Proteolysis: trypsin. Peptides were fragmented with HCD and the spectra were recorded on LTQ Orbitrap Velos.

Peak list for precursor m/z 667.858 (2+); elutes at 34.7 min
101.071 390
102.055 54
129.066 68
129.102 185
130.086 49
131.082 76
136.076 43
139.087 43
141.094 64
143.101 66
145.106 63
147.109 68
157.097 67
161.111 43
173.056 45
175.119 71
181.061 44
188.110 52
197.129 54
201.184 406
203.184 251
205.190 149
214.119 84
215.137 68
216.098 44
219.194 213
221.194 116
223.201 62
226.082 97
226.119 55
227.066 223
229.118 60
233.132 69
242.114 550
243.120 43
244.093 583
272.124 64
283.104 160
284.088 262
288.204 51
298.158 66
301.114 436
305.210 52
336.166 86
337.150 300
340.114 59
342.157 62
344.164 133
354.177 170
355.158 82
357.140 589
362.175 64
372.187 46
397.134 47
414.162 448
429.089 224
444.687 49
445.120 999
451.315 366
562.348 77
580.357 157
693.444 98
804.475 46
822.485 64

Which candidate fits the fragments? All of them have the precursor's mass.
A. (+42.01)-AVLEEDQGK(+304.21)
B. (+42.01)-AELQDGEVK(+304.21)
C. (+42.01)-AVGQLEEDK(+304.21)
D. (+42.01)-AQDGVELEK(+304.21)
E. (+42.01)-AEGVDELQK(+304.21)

Choice D ((+42.01)-AQDGVELEK(+304.21)). Looking at matched b and y ions, we get 1 for A, 1 for B, 1 for C, 7 for D and 1 for E.

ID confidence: 99%
Assignments:
y1: 451.32
y2: 580.36
y3: 693.44
y4: 822.49
b2: 242.11
b3: 357.14
b4: 414.16
y2-18: 562.35
y4-18: 804.48
b3-17: 340.11
b4-17: 397.13
a2: 214.12
int DGV: 272.12
int QDG: 301.11
immonium Q: 101.07
immonium E: 102.06
whole tag: 305.21
b2 M+1: 243.12